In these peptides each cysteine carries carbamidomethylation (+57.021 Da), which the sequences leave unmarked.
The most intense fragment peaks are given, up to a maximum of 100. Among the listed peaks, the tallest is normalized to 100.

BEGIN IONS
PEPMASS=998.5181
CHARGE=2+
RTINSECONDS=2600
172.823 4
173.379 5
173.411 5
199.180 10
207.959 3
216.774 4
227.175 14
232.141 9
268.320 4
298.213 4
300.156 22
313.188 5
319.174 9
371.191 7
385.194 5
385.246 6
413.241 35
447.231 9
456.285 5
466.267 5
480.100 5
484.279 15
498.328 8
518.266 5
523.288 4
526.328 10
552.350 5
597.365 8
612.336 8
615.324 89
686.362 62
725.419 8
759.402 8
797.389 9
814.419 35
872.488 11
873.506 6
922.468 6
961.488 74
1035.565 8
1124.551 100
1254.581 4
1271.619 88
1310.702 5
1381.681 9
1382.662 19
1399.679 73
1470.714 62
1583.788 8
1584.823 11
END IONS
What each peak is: [(232.14, "y2"), (319.17, "y3"), (447.23, "y4"), (518.27, "y5"), (615.32, "y6"), (686.36, "y7"), (814.42, "y8"), (961.49, "y9"), (1124.55, "y10"), (1271.62, "y11"), (1399.68, "y12"), (1470.71, "y13"), (1583.79, "y14"), (227.18, "b2"), (298.21, "b3"), (413.24, "b4"), (526.33, "b5"), (597.37, "b6"), (725.42, "b7"), (872.49, "b8"), (1035.57, "b9"), (797.39, "y8-NH3"), (1254.58, "y11-NH3"), (1381.68, "y12-H2O"), (1382.66, "y12-NH3"), (199.18, "a2"), (385.25, "a4"), (498.33, "a5"), (300.16, "internal LAD"), (313.19, "internal LAQ"), (371.19, "internal ADLA")]
Possible identities: {"LLADLAQFYFQAPAQSGR": "confident, 99%"}
Modifications: none | Calculated monoisotopic mass: 1995.0214 Da | Error: +0.1 ppm | Share of listed intensity explained: 88% | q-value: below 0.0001 | Source protein: Uncharacterized protein (FEAC_18150, A0A0D8FT46) | Location: 338-355

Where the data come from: The sample was prepared from Ferrimicrobium acidiphilum DSM 19497. Conditions of this sample: strain: DSM 19497; material: cells. The proteins were cleaved with trypsin. Note that the data were acquired on Orbitrap Fusion with HCD fragmentation.